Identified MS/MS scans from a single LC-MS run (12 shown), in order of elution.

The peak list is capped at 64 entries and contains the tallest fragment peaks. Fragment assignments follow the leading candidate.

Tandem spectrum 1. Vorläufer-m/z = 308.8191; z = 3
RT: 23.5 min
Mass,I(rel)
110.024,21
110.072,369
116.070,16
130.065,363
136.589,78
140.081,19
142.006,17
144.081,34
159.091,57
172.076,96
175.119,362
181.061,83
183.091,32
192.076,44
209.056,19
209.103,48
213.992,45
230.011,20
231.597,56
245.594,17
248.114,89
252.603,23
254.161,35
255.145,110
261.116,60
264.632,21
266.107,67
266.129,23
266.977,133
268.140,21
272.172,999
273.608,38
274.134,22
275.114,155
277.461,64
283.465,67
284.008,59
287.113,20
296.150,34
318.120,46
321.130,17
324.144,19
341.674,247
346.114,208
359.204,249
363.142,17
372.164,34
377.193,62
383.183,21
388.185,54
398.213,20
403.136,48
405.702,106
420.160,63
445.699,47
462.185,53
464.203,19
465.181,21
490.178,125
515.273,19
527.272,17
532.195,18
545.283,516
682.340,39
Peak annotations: {"175.12": "y1", "272.17": "y2", "136.59": "y2^2", "359.20": "y3", "545.28": "y4", "682.34": "y5", "341.67": "y5^2", "377.19": "y6^2", "405.70": "y7^2", "254.16": "y2-H2O", "255.15": "y2-NH3", "527.27": "y4-H2O", "264.63": "y4-NH3^2", "363.14": "b4-NH3", "275.11": "b5-NH3^2", "209.10": "int AH", "296.15": "int HW-CO", "324.14": "int HW", "110.07": "H immonium", "159.09": "W immonium"}
Plausible peptides:
* NGAHWSPR (prob. 0.99)
Modified residues: none
Chemical formula: C40H57N15O11
Precursor mass error: -0.8 ppm
Explained intensity: 60%
Residues whose order the peaks leave open: none

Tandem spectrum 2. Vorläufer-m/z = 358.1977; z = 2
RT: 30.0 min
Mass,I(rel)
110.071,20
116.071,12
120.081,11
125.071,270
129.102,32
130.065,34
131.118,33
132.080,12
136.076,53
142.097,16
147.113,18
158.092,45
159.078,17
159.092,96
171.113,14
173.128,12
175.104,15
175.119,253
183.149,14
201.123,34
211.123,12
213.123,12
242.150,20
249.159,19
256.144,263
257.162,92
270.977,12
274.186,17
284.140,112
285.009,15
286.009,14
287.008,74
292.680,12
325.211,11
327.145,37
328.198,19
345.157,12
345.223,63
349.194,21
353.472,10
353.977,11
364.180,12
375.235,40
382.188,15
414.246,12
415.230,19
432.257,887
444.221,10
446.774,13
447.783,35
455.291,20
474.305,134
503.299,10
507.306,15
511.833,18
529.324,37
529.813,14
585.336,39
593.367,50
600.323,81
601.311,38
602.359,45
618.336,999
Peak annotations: {"175.12": "y1", "274.19": "y2", "345.22": "y3", "432.26": "y4", "618.34": "y5", "284.14": "b2", "158.09": "y1-NH3", "257.16": "y2-NH3", "328.20": "y3-NH3", "414.25": "y4-H2O", "415.23": "y4-NH3", "600.32": "y5-H2O", "601.31": "y5-NH3", "256.14": "a2", "349.19": "parent-H2O^2", "159.08": "int SA", "171.11": "int AV", "327.15": "int WSA-H2O", "345.16": "int WSA", "444.22": "int WSAV", "159.09": "W immonium"}
Plausible peptides:
* PWSAVR (prob. 0.99)
Modified residues: none
Chemical formula: C33H50N10O8
Precursor mass error: -0.6 ppm
Explained intensity: 70%
Residues whose order the peaks leave open: none

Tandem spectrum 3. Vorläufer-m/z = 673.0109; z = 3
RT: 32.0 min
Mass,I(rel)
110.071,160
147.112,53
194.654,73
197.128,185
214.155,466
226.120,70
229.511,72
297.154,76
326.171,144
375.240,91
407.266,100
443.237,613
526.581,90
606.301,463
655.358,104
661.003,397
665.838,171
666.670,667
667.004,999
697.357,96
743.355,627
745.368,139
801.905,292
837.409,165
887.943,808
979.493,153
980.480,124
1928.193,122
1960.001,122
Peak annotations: {"443.24": "y4", "606.30": "y5", "743.36": "y6", "979.49": "y8", "665.84": "y11^2", "801.91": "y14^2", "837.41": "y15^2", "887.94": "y16^2", "326.17": "b3-NH3", "697.36": "b13-NH3^2", "214.16": "a2", "666.67": "parent-H2O^3", "667.00": "parent-NH3^3", "110.07": "H immonium"}
Plausible peptides:
* QLTANTGHTIHVHYPGNR selected as M+1 (prob. 0.90)
Modified residues: none
Chemical formula: C87H134N30O26
Explained intensity: 76%
Residues whose order the peaks leave open: Q1-L2, N5-G7, H8-I10, H11-V12, P15-R18

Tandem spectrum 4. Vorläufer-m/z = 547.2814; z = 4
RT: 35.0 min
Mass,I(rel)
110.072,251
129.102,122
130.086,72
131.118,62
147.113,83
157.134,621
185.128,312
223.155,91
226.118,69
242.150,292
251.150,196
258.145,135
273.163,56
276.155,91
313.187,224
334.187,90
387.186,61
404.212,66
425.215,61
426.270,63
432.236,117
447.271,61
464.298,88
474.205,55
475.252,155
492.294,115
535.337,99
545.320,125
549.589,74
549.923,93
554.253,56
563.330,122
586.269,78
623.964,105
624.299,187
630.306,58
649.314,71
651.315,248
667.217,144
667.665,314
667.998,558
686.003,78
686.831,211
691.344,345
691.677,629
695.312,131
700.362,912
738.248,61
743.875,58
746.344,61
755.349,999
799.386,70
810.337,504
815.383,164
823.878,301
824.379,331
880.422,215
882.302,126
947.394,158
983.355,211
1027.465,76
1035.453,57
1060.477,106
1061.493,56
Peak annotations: {"147.11": "y1", "276.16": "y2", "404.21": "y3", "475.25": "y4", "700.36": "y6", "815.38": "y7", "1027.47": "y9", "649.31": "y11^2", "755.35": "y13^2", "823.88": "y14^2", "549.59": "y14^3", "880.42": "y15^2", "667.67": "y17^3", "691.34": "y18^3", "185.13": "b2", "426.27": "b4", "129.10": "y1-H2O", "130.09": "y1-NH3", "258.15": "y2-H2O", "387.19": "y3-NH3", "746.34": "y13-H2O^2", "157.13": "a2", "223.16": "int LH-CO", "226.12": "int PQ", "242.15": "int LQ", "251.15": "int LH", "313.19": "int ALQ", "425.22": "int PQAQ", "492.29": "int LQLH", "554.25": "int PQAQE", "695.31": "int PDRNPD", "110.07": "H immonium", "549.92": "y14^3+i", "668.00": "y17^3+i", "691.68": "y18^3+i", "824.38": "y14^2+i"}
Plausible peptides:
* LALQLHPDRNPDDPQAQEK selected as M+1 (prob. 0.90)
Modified residues: none
Chemical formula: C93H149N29O32
Explained intensity: 71%
Residues whose order the peaks leave open: L3-Q4, P7-D8, R9-N10, P11-D12, P14-Q15

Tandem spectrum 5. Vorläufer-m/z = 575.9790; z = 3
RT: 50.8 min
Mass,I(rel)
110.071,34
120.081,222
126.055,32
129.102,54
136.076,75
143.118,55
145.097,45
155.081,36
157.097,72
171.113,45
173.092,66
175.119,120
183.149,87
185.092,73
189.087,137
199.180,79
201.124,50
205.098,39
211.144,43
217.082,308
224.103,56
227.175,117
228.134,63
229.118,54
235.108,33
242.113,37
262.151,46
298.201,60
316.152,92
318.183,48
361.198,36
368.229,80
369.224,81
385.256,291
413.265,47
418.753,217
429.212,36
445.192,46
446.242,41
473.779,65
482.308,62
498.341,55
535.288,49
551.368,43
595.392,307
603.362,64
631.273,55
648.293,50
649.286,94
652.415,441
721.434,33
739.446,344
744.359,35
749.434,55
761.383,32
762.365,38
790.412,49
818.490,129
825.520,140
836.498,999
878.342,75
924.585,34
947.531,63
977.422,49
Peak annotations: {"175.12": "y1", "385.26": "y3", "498.34": "y4", "595.39": "y5", "298.20": "y5^2", "652.42": "y6", "739.45": "y7", "836.50": "y8", "418.75": "y8^2", "217.08": "b2", "316.15": "b3", "445.19": "b4", "649.29": "b6", "762.37": "b7", "368.23": "y3-NH3", "721.43": "y7-H2O", "818.49": "y8-H2O", "947.53": "y9-NH3", "473.78": "y9-H2O^2", "631.27": "b6-H2O", "744.36": "b7-H2O", "189.09": "a2", "143.12": "int GL-CO", "155.08": "int GP", "157.10": "int PS-CO", "171.11": "int GL", "183.15": "int PL-CO", "185.09": "int PS", "201.12": "int EV-CO", "205.10": "int FG", "211.14": "int PL", "224.10": "int PSG-H2O", "229.12": "int EV", "242.11": "int PSG", "318.18": "int FGL", "446.24": "int FGLQ", "120.08": "F immonium"}
Plausible peptides:
* SEVQ(deam)FGLQPSGPLPLR (prob. 0.98)
Modified residues: deamidation on Q4
Chemical formula: C78H124N20O24
Precursor mass error: +3.1 ppm
Explained intensity: 76%
Residues whose order the peaks leave open: S1-E2, F5-G6, P14-L15

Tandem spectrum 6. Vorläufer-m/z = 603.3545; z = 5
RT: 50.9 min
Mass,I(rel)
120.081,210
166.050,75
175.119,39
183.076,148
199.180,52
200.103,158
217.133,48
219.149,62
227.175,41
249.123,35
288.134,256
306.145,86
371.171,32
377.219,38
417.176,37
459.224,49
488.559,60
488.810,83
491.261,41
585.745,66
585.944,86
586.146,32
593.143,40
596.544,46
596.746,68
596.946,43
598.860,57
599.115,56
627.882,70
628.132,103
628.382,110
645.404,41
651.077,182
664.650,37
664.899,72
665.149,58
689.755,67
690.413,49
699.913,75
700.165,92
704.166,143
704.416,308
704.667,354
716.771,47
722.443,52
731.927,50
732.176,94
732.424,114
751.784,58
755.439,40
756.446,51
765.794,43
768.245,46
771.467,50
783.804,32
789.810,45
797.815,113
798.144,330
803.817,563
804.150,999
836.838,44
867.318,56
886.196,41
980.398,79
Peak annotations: {"175.12": "y1", "651.08": "y16^3", "722.44": "y18^3", "771.47": "y19^3", "803.82": "y20^3", "836.84": "y21^3", "200.10": "b2", "183.08": "b2-NH3", "288.13": "int GTF-H2O", "306.15": "int GTF", "459.22": "int PFVD", "491.26": "int FVPF", "120.08": "F immonium", "804.15": "y20^3+i"}
Plausible peptides:
* AQGTFVPFVDGGILRRKLYIHRVTLR (prob. 0.90)
Modified residues: none
Chemical formula: C139H226N42O33
Precursor mass error: +2.1 ppm
Explained intensity: 43%
Residues whose order the peaks leave open: A1-Q2, G3-F5, V9-D10, G11-L25

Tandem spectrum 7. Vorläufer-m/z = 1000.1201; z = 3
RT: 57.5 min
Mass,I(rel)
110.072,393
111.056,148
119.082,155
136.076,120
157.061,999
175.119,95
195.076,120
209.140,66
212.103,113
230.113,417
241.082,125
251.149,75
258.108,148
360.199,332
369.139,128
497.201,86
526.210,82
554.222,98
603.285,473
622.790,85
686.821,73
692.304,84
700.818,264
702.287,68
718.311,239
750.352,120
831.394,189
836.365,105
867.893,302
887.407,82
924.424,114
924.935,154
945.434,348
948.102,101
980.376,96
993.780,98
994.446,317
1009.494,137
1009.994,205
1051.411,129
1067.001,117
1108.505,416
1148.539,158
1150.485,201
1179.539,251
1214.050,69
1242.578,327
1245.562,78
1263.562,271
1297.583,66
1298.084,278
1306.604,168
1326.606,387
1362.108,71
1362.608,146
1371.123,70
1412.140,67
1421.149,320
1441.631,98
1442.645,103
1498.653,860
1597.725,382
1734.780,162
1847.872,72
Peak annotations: {"175.12": "y1", "360.20": "y3", "603.29": "y5", "718.31": "y6", "831.39": "y7", "945.43": "y8", "1108.51": "y9", "1179.54": "y10", "1326.61": "y11", "1441.63": "y12", "1498.65": "y13", "1597.73": "y14", "1734.78": "y15", "867.89": "y15^2", "1847.87": "y16", "1009.49": "y18^2", "1067.00": "y19^2", "1148.54": "y20^2", "1214.05": "y21^2", "1242.58": "y22^2", "1306.60": "y23^2", "1421.15": "y25^2", "1297.58": "y23-H2O^2", "1298.08": "y23-NH3^2", "1362.11": "y24-NH3^2", "1412.14": "y25-H2O^2", "241.08": "b2-H2O", "369.14": "b3-H2O", "497.20": "b4-H2O", "554.22": "b5-H2O", "692.30": "b12-H2O^2", "994.45": "parent-NH3^3", "212.10": "int TQ-H2O", "230.11": "int TQ", "251.15": "int LH", "110.07": "H immonium", "136.08": "Y immonium", "1009.99": "y18^2+i", "1362.61": "y24-NH3^2+i", "1442.65": "y12+i"}
Plausible peptides:
* (ac)-DTQQGMYDAVLHVGDFAYNLDQDNAR (prob. 0.90)
Modified residues: acetylation on the N-terminus
Chemical formula: C128H188N36O46S
Precursor mass error: +6.2 ppm
Explained intensity: 70%
Residues whose order the peaks leave open: T2-Q3, A9-V10, Q22-D23, N24-A25

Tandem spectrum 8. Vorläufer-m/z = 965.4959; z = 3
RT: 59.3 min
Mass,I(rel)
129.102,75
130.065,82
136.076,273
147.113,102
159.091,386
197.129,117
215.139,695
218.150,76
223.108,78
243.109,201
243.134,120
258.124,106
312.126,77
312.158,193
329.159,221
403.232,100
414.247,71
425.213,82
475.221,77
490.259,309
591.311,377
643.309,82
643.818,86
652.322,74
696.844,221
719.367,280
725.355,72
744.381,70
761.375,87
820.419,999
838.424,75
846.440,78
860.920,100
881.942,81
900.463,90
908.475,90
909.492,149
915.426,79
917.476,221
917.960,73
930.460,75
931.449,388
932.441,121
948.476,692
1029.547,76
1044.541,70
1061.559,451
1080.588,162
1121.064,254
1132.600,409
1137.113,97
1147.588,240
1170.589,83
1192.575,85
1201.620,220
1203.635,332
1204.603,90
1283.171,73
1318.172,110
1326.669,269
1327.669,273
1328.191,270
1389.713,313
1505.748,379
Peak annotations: {"147.11": "y1", "218.15": "y2", "403.23": "y4", "490.26": "y5", "591.31": "y6", "719.37": "y7", "820.42": "y8", "948.48": "y9", "1061.56": "y10", "1132.60": "y11", "1203.64": "y12", "1389.71": "y13", "1029.55": "y19^2", "1137.11": "y21^2", "1201.62": "y22^2", "1283.17": "y23^2", "1326.67": "y24^2", "243.13": "b2", "696.84": "b12^2", "1505.75": "b13", "881.94": "b15^2", "917.48": "b16^2", "129.10": "y1-H2O", "930.46": "y9-H2O", "931.45": "y9-NH3", "1044.54": "y10-NH3", "900.46": "y17-NH3^2", "1318.17": "y24-NH3^2", "312.16": "b3-H2O", "475.22": "b4-H2O", "652.32": "b11-H2O^2", "744.38": "b13-H2O^2", "215.14": "a2", "258.12": "int WA", "329.16": "int WAA", "136.08": "Y immonium", "159.09": "W immonium"}
Plausible peptides:
* EISYENTQISRAIWAALQTQTSNAAK (prob. 0.99)
Modified residues: none
Chemical formula: C125H200N36O43
Precursor mass error: +3.1 ppm
Explained intensity: 74%
Residues whose order the peaks leave open: E1-I2, N6-T7, Q8-A12, N23-A24

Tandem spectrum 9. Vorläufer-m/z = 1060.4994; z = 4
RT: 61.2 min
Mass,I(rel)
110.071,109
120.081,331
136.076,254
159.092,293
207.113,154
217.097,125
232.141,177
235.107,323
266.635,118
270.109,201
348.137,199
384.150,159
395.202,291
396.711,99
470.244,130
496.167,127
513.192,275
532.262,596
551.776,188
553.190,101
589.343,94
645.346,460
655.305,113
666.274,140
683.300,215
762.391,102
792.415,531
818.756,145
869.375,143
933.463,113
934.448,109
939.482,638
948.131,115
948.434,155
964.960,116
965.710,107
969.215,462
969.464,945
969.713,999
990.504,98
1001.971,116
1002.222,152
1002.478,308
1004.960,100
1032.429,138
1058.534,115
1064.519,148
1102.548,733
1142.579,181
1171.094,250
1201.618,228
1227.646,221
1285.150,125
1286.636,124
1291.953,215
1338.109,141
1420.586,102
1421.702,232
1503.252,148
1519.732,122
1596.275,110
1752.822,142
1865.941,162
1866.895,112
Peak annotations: {"232.14": "y2", "395.20": "y3", "532.26": "y4", "266.64": "y4^2", "645.35": "y5", "792.42": "y6", "396.71": "y6^2", "939.48": "y7", "470.24": "y7^2", "1102.55": "y8", "551.78": "y8^2", "1201.62": "y9", "1752.82": "y14", "1865.94": "y15", "933.46": "y15^2", "1058.53": "y17^2", "1142.58": "y19^2", "1171.09": "y20^2", "1227.65": "y21^2", "818.76": "y21^3", "1285.15": "y22^2", "1421.70": "y24^2", "948.13": "y24^3", "1503.25": "y25^2", "1002.48": "y25^3", "1596.28": "y26^2", "1064.52": "y26^3", "1291.95": "y33^3", "969.22": "y33^4", "1001.97": "y34^4", "235.11": "b2", "217.10": "b2-H2O", "348.14": "b3-H2O", "207.11": "a2", "270.11": "int PGD", "384.15": "int PGDN", "513.19": "int PGDNE", "110.07": "H immonium", "120.08": "F immonium", "136.08": "Y immonium", "159.09": "W immonium", "969.46": "y33^4+i", "969.71": "y33^4+2i", "1002.22": "y34^4+i"}
Plausible peptides:
* FSMPGDNEGLWYSWDLGPAHIISFSTEVYFFLHYGR (prob. 0.99)
Modified residues: none
Chemical formula: C202H272N46O54S
Precursor mass error: +0.3 ppm
Explained intensity: 83%
Residues whose order the peaks leave open: F1-S2, P4-L10, S13-W14, P18-A19, H20-I21, S23-E27, G35-R36

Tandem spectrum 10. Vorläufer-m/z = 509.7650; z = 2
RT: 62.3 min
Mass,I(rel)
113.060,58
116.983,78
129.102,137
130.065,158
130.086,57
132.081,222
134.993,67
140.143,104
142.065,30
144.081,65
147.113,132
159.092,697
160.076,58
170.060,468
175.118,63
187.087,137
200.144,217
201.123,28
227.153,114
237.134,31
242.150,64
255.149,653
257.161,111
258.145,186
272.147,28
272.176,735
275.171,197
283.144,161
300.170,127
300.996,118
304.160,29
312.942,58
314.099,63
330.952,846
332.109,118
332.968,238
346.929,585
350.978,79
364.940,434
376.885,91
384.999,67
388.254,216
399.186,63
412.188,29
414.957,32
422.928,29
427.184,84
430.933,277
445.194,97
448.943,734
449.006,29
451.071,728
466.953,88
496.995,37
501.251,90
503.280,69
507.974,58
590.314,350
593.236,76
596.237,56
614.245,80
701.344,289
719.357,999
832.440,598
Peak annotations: {"147.11": "y1", "275.17": "y2", "388.25": "y3", "503.28": "y4", "590.31": "y5", "719.36": "y6", "832.44": "y7", "300.17": "b2", "129.10": "y1-H2O", "130.09": "y1-NH3", "257.16": "y2-H2O", "258.15": "y2-NH3", "701.34": "y6-H2O", "272.18": "a2", "501.25": "parent-NH3^2", "314.10": "int ESD-H2O", "332.11": "int ESD", "445.19": "int LESD", "159.09": "W immonium"}
Plausible peptides:
* WLESDLQK (prob. 0.99)
Modified residues: none
Chemical formula: C46H71N11O15
Precursor mass error: +2.3 ppm
Explained intensity: 40%
Residues whose order the peaks leave open: none

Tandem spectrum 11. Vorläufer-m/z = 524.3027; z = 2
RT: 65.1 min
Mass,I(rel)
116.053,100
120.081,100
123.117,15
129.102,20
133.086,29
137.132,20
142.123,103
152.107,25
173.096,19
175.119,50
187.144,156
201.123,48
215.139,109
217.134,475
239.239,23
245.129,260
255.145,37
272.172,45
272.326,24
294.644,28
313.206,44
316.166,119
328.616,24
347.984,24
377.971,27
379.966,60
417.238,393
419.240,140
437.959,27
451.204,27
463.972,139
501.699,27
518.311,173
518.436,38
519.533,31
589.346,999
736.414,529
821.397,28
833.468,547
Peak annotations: {"175.12": "y1", "272.17": "y2", "419.24": "y3", "518.31": "y4", "589.35": "y5", "736.41": "y6", "833.47": "y7", "417.24": "y7^2", "215.14": "b2", "255.15": "y2-NH3", "187.14": "a2", "217.13": "int PF-CO", "245.13": "int PF", "316.17": "int PFA", "120.08": "F immonium"}
Plausible peptides:
* LTPFAVFPR (prob. 0.99)
Modified residues: none
Chemical formula: C52H78N12O11
Precursor mass error: -0.4 ppm
Explained intensity: 81%
Residues whose order the peaks leave open: L1-T2

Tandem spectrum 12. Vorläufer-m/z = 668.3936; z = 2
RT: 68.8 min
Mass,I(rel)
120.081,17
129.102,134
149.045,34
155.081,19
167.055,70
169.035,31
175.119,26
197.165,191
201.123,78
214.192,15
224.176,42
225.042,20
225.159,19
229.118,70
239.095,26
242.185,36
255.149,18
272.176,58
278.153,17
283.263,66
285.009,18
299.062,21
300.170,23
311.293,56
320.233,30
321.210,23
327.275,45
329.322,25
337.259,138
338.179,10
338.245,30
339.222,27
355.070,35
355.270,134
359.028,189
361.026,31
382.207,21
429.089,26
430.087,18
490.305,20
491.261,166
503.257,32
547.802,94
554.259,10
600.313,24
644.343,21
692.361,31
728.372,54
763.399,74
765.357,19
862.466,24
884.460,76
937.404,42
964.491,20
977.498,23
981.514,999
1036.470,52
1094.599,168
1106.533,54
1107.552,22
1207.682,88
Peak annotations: {"175.12": "y1", "338.18": "y2", "600.31": "y4", "728.37": "y5", "884.46": "y7", "981.51": "y8", "491.26": "y8^2", "1094.60": "y9", "547.80": "y9^2", "1207.68": "y10", "242.19": "b2", "355.27": "b3", "964.49": "y8-NH3", "224.18": "b2-H2O", "225.16": "b2-NH3", "337.26": "b3-H2O", "338.25": "b3-NH3", "214.19": "a2", "327.28": "a3", "155.08": "int PG", "382.21": "int PGVQ", "554.26": "int QYVY", "644.34": "int PGVQYV"}
Plausible peptides:
* KLLPGVQYVYR (prob. 0.99)
Modified residues: none
Chemical formula: C64H102N16O15
Precursor mass error: +1.2 ppm
Explained intensity: 56%
Residues whose order the peaks leave open: G5-V6, Y8-V9

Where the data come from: The biological source of the sample is Homo sapiens. Peptides were generated by digestion with trypsin. Fragment ions were generated by HCD.